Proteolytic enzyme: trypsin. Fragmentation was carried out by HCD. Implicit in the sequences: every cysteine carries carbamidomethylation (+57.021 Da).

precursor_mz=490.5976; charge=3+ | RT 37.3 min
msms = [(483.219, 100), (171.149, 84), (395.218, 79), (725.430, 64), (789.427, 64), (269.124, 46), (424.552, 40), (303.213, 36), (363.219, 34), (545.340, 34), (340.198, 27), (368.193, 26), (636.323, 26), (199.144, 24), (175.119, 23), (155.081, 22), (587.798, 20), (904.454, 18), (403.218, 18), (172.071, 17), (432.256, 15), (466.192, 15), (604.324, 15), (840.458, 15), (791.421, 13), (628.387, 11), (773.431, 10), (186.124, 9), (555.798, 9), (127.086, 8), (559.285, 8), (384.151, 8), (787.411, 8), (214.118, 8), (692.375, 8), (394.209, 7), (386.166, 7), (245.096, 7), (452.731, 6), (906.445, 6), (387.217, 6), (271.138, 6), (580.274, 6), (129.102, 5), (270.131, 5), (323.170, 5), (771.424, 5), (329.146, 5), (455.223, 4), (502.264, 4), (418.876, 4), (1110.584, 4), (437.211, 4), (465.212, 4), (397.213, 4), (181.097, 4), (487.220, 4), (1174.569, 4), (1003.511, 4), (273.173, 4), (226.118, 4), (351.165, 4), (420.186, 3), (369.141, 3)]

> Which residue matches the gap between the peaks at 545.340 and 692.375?
Gap 147.035: methionine (M) with oxidation, residue mass 147.035.

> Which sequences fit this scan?
VVPGNVDPM(ox)LEKR
Conf.: 0.99

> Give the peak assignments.
int. PGNVD = 483.219, a2 = 171.149, y6++ = 395.218, y6-CH4SO = 725.430, y6 = 789.427, int. PGN = 269.124, y11+++ = 424.552, y2 = 303.213, y6-CH4SO++ = 363.219, y4 = 545.340, int. VPGN = 368.193, y11++ = 636.323, b2 = 199.144, y1 = 175.119, int. PG = 155.081, y10++ = 587.798, y7 = 904.454, int. GN = 172.071, y3 = 432.256, y11-CH4SO++ = 604.324, y7-CH4SO = 840.458, int. NV-CO = 186.124, y10-CH4SO++ = 555.798, int. PG-CO = 127.086, y9++ = 559.285, int. NV = 214.118, y5 = 692.375, int. GNVD = 386.166, int. PM(ox) = 245.096, y7++ = 452.731, int. GNV = 271.138, int. PGNVDP = 580.274, y6-H2O = 771.424, int. NVD = 329.146, y8++ = 502.264, y10-CH4SO = 1110.584, int. PM(ox)LE = 487.220, y4++ = 273.173